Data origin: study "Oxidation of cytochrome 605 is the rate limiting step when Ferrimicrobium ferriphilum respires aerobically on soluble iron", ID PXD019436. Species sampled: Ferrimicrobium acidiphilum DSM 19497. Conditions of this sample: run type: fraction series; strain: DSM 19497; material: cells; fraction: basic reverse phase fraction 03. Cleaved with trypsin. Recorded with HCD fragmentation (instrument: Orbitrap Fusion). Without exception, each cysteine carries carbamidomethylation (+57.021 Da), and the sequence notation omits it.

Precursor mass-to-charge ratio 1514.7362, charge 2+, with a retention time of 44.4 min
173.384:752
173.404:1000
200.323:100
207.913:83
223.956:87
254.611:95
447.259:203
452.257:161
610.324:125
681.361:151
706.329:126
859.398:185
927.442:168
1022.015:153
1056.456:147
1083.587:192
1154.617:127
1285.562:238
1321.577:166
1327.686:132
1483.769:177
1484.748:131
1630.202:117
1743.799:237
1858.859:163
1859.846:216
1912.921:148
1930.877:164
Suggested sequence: GLALNLNLQYANGNTSVTQEMDAYASAAK (0.90)
Formula: C129H206N36O46S; Calculated mass: 3027.4608 Da; Error: -1.0 ppm; Share of listed intensity explained: 21%; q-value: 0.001; Organism: Ferrimicrobium acidiphilum; Measured neutral mass: 3027.458 Da; Residues whose order the peaks leave open: G1-N12, G13-D22, A25-K29
Fragment ions:
y5	447.259
y6	610.324
y7	681.361
y17	1743.799
b5-NH3	452.257
b10-NH3	1083.587
b11-NH3	1154.617